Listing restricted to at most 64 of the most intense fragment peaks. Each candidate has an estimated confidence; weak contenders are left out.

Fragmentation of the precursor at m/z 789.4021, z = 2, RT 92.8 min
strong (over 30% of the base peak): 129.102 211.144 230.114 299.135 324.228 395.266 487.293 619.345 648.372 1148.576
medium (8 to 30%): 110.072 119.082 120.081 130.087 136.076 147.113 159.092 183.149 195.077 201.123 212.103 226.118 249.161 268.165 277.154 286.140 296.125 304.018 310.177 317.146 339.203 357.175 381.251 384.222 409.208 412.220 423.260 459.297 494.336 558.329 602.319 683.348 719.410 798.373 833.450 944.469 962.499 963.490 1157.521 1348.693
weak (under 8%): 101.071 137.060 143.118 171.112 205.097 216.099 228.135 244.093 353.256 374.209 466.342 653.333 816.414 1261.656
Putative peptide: TQSLWENAPQIYK
Confidence in the match: 99%
Also possible: nothing close
Mods: none
Explained intensity: 39%
Bond coverage: 10 of 12
From protein: Calcineurin-like phosphoesterase domain-containing protein (HCBAA847_2081, A0AAI8QI10)
Residues: 4-16
Annotation: 101.07 (immonium Q); 129.10 (y1-H2O); 130.09 (y1-NH3); 136.08 (immonium Y); 147.11 (y1); 159.09 (immonium W); 212.10 (b2-H2O); 230.11 (b2); 299.14 (b3-H2O); 310.18 (y2); 317.15 (b3); 339.20 (int. PQI); 412.22 (b4-H2O); 423.26 (y3); 648.37 (y5); 719.41 (y6); 833.45 (y7); 962.50 (y8); 1148.58 (y9); 1261.66 (y10); 1348.69 (y11)

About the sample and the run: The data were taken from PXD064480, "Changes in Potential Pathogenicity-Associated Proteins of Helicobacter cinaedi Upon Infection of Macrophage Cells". Organism(s): Helicobacter cinaedi CCUG 18818 = ATCC BAA-847. The sample: strain: ATCC BAA-847. Proteins were proteolysed with trypsin. Tandem mass spectra were obtained on Q Exactive HF.